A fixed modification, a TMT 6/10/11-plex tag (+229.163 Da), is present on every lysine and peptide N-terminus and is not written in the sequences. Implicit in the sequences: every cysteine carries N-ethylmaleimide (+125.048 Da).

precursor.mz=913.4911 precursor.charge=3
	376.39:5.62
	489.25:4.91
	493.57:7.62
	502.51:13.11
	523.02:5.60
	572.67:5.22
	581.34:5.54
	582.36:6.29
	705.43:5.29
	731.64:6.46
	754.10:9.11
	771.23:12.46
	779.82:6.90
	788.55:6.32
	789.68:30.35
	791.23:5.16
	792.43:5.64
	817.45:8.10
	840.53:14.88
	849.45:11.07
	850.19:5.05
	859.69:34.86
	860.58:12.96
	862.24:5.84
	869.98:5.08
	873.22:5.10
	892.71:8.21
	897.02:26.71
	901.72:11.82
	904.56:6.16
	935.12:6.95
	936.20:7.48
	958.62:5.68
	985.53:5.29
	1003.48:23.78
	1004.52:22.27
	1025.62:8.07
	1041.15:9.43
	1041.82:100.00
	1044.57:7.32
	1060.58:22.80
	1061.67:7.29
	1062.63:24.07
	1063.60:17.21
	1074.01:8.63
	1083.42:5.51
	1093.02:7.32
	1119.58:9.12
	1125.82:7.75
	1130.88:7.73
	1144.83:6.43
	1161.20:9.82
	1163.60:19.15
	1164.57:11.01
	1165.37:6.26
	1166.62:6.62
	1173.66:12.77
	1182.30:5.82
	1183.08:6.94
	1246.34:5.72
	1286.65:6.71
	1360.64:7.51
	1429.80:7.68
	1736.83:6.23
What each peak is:
y1+ 376.39
y2+ 489.25
y4+ 705.43
y5+ 792.43
y6+ 849.45
y8+ 1003.48
y8++ 502.51
y9+ 1060.58
y10++ 581.34
y14++ 788.55
b6+ 1062.63
b7+ 1163.60
b10++ 754.10
b11++ 789.68
b20++ 1182.30
y8-H2O+ 985.53
b6-H2O+ 1044.57
b13-H2O++ 859.69
y9+ M+1 1061.67
b6+ M+1 1063.60
b7+ M+1 1164.57
Candidate: CYQITVTPVFATGPGGSESLK
P(correct): 0.99
Chemical formula: C118[13C]8H198N26[15N]2O37S | Calculated mass: 2737.4402 Da | Precursor mass error: +4.1 ppm | Intensity explained: 38% | Bonds covered: 11 of 20 | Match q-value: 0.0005 | From protein: Interleukin-6 receptor subunit beta (Il6st, Q00560) | Organism: Mus musculus | Observed mass: 2737.451 Da

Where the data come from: The origin of the sample is Mus musculus. Digest: trypsin. These are CID spectra acquired on LTQ Orbitrap Velos. Low-resolution MS/MS; allow 0.5 m/z on fragment masses.